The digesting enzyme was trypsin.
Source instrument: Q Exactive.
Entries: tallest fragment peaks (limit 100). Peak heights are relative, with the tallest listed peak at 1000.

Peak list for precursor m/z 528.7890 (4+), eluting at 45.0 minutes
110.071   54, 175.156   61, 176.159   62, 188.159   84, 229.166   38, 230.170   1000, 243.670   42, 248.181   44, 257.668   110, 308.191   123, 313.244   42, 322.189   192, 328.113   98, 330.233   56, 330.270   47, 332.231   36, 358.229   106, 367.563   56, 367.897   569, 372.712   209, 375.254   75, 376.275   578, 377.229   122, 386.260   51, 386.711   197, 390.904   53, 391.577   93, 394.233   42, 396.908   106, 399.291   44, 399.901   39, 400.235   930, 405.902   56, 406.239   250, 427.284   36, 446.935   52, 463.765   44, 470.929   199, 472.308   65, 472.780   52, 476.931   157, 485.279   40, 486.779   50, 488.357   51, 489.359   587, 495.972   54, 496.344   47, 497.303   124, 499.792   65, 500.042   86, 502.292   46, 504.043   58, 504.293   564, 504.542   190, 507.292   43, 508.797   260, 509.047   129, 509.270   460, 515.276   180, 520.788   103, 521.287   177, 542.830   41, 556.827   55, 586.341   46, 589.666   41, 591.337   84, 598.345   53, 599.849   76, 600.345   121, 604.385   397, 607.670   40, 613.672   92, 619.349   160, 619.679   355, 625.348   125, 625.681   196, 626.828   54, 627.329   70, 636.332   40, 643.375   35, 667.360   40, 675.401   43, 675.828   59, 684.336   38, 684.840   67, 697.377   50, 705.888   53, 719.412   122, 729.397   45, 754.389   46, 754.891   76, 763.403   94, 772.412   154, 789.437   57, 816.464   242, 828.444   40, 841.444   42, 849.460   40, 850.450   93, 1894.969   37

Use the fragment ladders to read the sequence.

Given a precursor m/z of 528.7890 and a charge of 4+, the neutral mass equals 2111.127 Da.

Stepping through the y ions from the C-terminus, beginning from water plus a proton (19.018):
y1 376.275: +357.257 = K(+229.16)
y2 489.359: +113.084 = L/I
y3 604.385: +115.026 = D
y4 719.412: +115.027 = D
y5 816.464: +97.052 = P
From the end of the y ladder to the whole peptide (MH+): 1295.67 = unidentified residues

The b ions, taken from the N-terminus, build up from a proton (1.007):
b1 358.229: +357.222 = Q with the terminal +229.16
b3 643.375: +285.146 = possibly E + R, or V + W
b4 772.412: +129.037 = E

Given the precursor mass, the b ion at 772.412 and the y ion at 816.464 break bonds that are 524.27 apart: unidentified residues

That gives (tmt)-Q<gap 285.146>E<gap 524.27>PDDLK(tmt); these steps do not settle the rest. Mass does not tell L from I, so L stands for either.

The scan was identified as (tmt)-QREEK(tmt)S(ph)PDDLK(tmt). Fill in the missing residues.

- RE: calculated 285.144, observed 285.146
- K(tmt)S(ph): calculated 524.256, observed 524.27
Its calculated mass is 2111.123 Da, and the precursor gives 2111.127.

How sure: confident, 99%
Fragment matches:
- 376.275: y1
- 489.359: y2
- 604.385: y3
- 719.412: y4
- 816.464: y5
- 358.229: b1
- 257.668: b2^2+
- 643.375: b3
- 322.189: b3^2+
- 772.412: b4
- 386.711: b4^2+
- 377.229: b5^3+
- 497.303: b2-NH3
- 556.827: b5-NH3^2+
- 599.849: b6-H3PO4^2+
- 705.888: b8-H3PO4^2+
- 763.403: b9-H3PO4^2+
- 330.233: a1
- 504.293: parent-H3PO4^4+
- 328.113: PDD internal
- 230.170: tag ion
- 504.542: parent-H3PO4^4+ 13C